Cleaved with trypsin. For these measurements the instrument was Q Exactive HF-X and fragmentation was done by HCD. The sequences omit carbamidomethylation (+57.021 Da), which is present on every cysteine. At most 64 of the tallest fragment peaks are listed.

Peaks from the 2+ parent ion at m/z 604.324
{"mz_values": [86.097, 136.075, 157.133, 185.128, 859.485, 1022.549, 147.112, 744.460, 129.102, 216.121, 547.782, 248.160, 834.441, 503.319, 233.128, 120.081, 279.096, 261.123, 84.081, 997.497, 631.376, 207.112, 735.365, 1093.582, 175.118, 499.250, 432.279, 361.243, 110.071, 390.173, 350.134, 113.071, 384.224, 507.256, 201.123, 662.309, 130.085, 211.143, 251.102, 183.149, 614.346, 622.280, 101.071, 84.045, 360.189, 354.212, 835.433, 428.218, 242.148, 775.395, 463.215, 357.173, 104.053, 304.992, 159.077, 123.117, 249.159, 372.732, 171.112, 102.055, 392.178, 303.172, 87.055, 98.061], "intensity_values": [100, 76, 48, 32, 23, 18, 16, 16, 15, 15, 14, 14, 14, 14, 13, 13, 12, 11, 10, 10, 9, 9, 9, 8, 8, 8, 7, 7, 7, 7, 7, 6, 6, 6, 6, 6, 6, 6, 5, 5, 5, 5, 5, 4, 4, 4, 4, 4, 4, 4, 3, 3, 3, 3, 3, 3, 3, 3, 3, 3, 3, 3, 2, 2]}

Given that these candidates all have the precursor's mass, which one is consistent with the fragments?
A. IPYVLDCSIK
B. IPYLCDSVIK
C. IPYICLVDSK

The answer is A.

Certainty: 99%
Ion assignments:
84.08 imm(K-NH3)
86.10 imm(L/I)
129.10 y1-H2O
130.09 y1-NH3
136.08 imm(Y)
147.11 y1
183.15 a2
211.14 b2
360.19 internal PYV
499.25 y8^2
507.26 y4
547.78 y9^2
622.28 y5
735.37 y6
834.44 y7
997.50 y8
Another precursor seems to contribute: LAYDLQAAITK (2+, m/z 603.84): b2 185.13, y2 248.16, y3 361.24, y4 432.28, b4 463.22, y5 503.32, y6 631.38, y7 744.46, b7 775.40, y8 859.49, y9 1022.55, y10 1093.58